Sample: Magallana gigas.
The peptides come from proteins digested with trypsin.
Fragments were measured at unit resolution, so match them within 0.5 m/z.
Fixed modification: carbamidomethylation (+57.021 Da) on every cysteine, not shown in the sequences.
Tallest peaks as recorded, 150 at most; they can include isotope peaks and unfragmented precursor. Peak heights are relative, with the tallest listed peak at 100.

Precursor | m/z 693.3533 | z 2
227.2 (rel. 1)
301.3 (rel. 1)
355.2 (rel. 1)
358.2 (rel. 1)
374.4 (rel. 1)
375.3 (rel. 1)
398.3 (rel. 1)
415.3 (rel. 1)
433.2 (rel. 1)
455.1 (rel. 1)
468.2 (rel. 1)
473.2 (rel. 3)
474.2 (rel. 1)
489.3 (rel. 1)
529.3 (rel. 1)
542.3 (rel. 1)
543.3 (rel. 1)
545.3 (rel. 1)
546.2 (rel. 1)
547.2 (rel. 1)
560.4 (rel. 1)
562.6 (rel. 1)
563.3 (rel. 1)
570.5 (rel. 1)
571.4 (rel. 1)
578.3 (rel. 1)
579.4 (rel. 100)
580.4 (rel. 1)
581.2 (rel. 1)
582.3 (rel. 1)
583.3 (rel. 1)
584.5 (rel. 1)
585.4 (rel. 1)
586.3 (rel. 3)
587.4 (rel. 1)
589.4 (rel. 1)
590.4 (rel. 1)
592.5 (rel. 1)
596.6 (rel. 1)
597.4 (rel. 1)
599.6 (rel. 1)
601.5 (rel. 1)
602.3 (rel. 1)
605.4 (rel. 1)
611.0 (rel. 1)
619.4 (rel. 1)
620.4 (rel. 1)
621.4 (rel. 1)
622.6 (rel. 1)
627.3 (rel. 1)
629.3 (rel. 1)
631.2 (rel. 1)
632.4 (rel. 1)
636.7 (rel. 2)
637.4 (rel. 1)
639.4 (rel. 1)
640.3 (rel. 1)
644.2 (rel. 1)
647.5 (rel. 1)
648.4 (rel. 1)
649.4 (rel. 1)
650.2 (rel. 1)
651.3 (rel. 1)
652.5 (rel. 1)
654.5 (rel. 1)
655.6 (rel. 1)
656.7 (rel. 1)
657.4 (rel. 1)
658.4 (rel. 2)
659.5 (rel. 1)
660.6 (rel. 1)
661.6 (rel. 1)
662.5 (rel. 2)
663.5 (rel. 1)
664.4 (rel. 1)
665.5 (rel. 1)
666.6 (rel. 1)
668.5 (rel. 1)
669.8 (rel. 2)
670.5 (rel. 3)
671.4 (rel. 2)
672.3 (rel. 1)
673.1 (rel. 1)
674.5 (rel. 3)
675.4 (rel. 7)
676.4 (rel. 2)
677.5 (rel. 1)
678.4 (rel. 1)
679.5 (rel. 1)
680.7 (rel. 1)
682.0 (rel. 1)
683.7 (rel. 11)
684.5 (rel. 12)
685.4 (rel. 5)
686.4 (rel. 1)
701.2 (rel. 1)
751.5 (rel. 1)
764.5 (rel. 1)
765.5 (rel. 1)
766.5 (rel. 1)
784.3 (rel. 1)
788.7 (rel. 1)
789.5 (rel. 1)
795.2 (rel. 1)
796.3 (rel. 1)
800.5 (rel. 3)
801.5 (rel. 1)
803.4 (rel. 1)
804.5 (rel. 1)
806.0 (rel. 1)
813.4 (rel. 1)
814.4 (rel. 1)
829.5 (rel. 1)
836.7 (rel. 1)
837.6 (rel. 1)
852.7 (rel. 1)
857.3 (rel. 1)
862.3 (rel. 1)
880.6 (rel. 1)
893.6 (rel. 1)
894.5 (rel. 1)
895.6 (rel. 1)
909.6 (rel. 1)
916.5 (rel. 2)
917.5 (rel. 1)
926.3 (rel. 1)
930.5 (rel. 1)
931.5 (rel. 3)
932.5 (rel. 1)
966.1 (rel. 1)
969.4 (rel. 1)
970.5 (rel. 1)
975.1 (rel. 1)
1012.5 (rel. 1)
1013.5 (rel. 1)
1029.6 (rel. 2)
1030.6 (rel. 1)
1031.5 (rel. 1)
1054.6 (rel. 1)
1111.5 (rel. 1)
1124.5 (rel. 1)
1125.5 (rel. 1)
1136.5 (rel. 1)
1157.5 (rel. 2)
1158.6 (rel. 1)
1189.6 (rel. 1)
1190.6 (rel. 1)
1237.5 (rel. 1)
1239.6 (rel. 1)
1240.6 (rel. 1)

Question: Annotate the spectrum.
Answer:
y10^2 579.4
parent-18^2 684.5
y7 800.5
b5 586.3
y8 931.5
y7+i 801.5
y8+i 932.5
b5+i 587.4

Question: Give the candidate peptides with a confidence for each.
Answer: LDPEMDPTLVQK (prob. 0.99)